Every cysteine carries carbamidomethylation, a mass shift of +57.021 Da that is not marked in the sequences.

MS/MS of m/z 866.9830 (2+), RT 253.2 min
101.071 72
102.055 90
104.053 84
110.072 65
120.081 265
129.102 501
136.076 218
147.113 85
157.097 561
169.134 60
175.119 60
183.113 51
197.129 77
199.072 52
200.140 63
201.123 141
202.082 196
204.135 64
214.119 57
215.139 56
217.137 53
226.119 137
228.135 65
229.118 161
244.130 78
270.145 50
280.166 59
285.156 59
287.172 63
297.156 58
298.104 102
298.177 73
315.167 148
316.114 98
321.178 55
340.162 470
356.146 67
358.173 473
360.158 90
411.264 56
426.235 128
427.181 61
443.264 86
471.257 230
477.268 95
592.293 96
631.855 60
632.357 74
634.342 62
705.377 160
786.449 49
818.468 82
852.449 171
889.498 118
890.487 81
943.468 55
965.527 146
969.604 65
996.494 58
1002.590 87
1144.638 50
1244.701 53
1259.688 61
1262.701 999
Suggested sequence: (+43.01)-ISNIPSLIFLDATTGK
Reliability: 0.99
Molecular formula: C78H129N19O25 | Calculated monoisotopic mass: 1731.9407 Da | Precursor error: +6.2 ppm | Intensity explained: 71% | Source protein: Nucleoredoxin (NXN, Q6DKJ4) | Species: Homo sapiens | Neutral mass: 1731.951 Da
Peak identities:
120.081: immonium F
129.102: a1
147.113: y1
157.097: b1
183.113: int(SL-H2O)
200.140: int(NI-CO)
201.123: int(SL)
202.082: int(SN)
204.135: y2
226.119: b2-H2O
228.135: int(NI)
229.118: int(LD)
244.130: b2
280.166: int(IPS-H2O)
287.172: y3-H2O
297.156: int(SNI-H2O)
298.177: int(IPS)
315.167: int(SNI)
340.162: b3-H2O
358.173: b3
411.264: int(IPSL)
443.264: a4
471.257: b4
477.268: y5
592.293: y6
631.855: y12^2
632.357: y12^2+i
705.377: y7
852.449: y8
965.527: y9
1244.701: y12-H2O
1262.701: y12

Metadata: The sample comes from Homo sapiens. Recorded for this sample: material: cell line; strain: SNU119. The proteins had been digested by trypsin. MS2 fragmentation method: HCD.